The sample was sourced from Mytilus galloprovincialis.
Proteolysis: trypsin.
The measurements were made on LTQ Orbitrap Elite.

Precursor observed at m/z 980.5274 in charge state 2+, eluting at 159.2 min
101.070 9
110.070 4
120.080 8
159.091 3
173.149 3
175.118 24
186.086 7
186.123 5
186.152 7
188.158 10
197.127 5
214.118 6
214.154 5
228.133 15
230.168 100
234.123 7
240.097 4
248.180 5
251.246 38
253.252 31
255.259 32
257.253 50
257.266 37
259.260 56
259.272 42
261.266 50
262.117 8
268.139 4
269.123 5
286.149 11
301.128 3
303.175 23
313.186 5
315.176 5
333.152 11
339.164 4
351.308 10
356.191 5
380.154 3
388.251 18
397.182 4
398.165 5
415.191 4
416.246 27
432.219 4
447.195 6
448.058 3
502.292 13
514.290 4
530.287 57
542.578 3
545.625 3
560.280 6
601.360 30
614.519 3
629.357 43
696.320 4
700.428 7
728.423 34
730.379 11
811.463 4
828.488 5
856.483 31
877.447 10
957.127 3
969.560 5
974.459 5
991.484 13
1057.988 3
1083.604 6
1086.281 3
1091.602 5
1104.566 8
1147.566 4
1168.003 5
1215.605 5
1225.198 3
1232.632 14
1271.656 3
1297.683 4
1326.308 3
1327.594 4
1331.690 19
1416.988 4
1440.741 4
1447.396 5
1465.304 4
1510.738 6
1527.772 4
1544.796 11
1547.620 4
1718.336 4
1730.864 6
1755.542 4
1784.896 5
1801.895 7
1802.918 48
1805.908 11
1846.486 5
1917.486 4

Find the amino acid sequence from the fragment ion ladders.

The precursor is at m/z 980.5274, its charge is 2+, and its neutral mass is 1959.040 Da.

y series from the C-terminal end, starting value H2O + H+ (19.018):
y1 175.118: +156.100 = R
y2 303.175: +128.057 = Q
y3 432.219: +129.044 = E
y? 730.379: +298.160 = a gap (residues unknown)
y? 877.447: +147.068 = F
y? 991.484: +114.037 = N
y? 1104.566: +113.082 = L/I
y? 1232.632: +128.066 = Q
y? 1331.690: +99.058 = V
y? 1544.796: +213.106 = a gap, perhaps G + R, or N + V
Mass difference, last y ion to MH+: 415.25 = W with the terminal +229.16

With a proton (1.007) as the starting point, the b ladder from the N-terminus reads:
b1 416.246: +415.239 = W with the terminal +229.16
b2 530.287: +114.041 = N
b3 629.357: +99.070 = V
b4 728.423: +99.066 = V
b5 856.483: +128.060 = Q
b6 969.560: +113.077 = L/I
b7 1083.604: +114.044 = N

That gives (tmt)-WNVVQLNF[298.160]EQR; these steps do not settle the rest. L is written for L/I.

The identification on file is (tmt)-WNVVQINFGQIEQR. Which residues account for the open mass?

GQI accounts for the 298.160 gap (calc. 298.164).
The whole peptide comes to 1959.053 Da, against 1959.040 measured.

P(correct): 0.99
Ion assignments: 101.07 -> imm(Q); 120.08 -> imm(F); 159.09 -> imm(W); 175.12 -> y1; 230.17 -> intact tag; 286.15 -> y2-NH3; 303.18 -> y2; 313.19 -> int(NVV); 333.15 -> int(FGQ); 356.19 -> int(QIN); 388.25 -> a1; 415.19 -> y3-NH3; 416.25 -> b1; 432.22 -> y3; 447.20 -> int(NFGQ); 502.29 -> a2; 530.29 -> b2; 601.36 -> a3; 629.36 -> b3; 700.43 -> a4; 728.42 -> b4; 730.38 -> y6; 828.49 -> a5; 856.48 -> b5; 877.45 -> y7; 969.56 -> b6; 974.46 -> y8-NH3; 991.48 -> y8; 1083.60 -> b7; 1104.57 -> y9; 1215.61 -> y10-NH3; 1232.63 -> y10; 1331.69 -> y11; 1527.77 -> y13-NH3; 1544.80 -> y13